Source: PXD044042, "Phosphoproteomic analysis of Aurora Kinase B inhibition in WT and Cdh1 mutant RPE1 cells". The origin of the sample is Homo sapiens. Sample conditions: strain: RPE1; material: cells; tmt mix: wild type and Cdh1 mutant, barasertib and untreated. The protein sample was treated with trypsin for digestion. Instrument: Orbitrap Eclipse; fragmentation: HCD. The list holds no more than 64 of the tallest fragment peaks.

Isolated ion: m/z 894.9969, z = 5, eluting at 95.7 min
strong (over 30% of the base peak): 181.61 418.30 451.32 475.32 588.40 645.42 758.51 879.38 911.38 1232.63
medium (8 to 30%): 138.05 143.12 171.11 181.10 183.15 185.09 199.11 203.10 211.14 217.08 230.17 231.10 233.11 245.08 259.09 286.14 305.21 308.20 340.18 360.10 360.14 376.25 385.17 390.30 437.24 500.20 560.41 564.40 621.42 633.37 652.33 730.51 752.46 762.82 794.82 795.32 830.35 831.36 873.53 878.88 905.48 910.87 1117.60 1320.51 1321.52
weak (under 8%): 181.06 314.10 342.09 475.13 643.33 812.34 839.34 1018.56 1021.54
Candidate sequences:
* [+304.2071]-LGLGIDEDDPTADDTSAAVTEEMPPLEGDDDTSRM[+15.9949]EEVD	0.85
* [+304.2071]-LGLGIDEDDPTADDTSAAVTEEM[+15.9949]PPLEGDDDTSRMEEVD	0.05
The peaks do not settle the modification site.
Modifications: a TMTpro tag on the N-terminus and oxidation on M35
Monoisotopic mass: 4469.9546 Da
Precursor error: -1.5 ppm
Intensity explained: 58%
Bond coverage: 10 of 38
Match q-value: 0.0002
Protein: Heat shock protein HSP 90-alpha (HSP90AA1, P07900)
Species: Homo sapiens
Precursor neutral mass: 4469.948 Da
Stretches of unproven order: E7-D8, P10-M23, P24-E37, V38-D39
Marked peaks under the best match:
y2	233.11
int. GID	286.14
whole tag	305.21
int. PPL	308.20
int. PLE	340.18
int. DED-H2O	342.09
int. DED	360.10
int. TEE	360.14
int. DPTA	385.17
a1	390.30
b1	418.30
int. PPLE	437.24
int. DEDD	475.13
b2	475.32
int. PTADD	500.20
a3	560.41
b3	588.40
b4	645.42
a5	730.51
b5	758.51
b6	873.53
y16-CH4SO++	878.88
y16-CH4SO++ iso1	879.38
y16++	910.87
y16++ iso1	911.38
b8	1117.60
b9	1232.63
y12-CH4SO	1320.51
y12-CH4SO iso1	1321.52